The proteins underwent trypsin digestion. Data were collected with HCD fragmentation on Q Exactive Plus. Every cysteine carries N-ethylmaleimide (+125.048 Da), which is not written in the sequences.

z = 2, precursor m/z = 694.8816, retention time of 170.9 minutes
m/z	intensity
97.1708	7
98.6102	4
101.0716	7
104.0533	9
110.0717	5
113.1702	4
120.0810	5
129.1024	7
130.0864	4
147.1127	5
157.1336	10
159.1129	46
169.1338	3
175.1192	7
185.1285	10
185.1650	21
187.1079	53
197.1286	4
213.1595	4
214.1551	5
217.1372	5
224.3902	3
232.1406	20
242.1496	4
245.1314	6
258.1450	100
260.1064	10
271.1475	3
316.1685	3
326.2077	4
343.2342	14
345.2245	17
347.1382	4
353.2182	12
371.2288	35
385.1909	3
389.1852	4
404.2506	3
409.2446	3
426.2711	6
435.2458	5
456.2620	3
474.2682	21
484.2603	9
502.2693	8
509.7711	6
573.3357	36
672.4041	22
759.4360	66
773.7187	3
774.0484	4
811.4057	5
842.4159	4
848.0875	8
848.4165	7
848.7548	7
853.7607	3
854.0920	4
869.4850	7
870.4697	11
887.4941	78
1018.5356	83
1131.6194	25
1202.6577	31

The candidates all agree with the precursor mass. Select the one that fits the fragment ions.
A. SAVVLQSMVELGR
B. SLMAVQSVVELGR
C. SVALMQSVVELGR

Best fit: C
Ion matches (b and y): 7 for A, 9 for B and 16 for C.

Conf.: 99%
Peaks accounted for: Imm-Q at 101.07, Imm-M at 104.05, int. AL-CO at 157.13, a2 at 159.11, y1 at 175.12, int. AL at 185.13, b2 at 187.11, int. LM-CO at 217.14, y2 at 232.14, int. LM at 245.13, b3 at 258.15, int. MQ at 260.11, int. ALM at 316.17, a4 at 343.23, y3 at 345.22, int. MQS at 347.14, b4-H2O at 353.22, b4 at 371.23, y8-H2O^2 at 435.25, y4 at 474.27, b5-H2O at 484.26, b5 at 502.27, y9^2 at 509.77, y5 at 573.34, y6 at 672.40, y7 at 759.44, y8-H2O at 869.49, y8-NH3 at 870.47, y8 at 887.49, y9 at 1018.54, y10 at 1131.62, y11 at 1202.66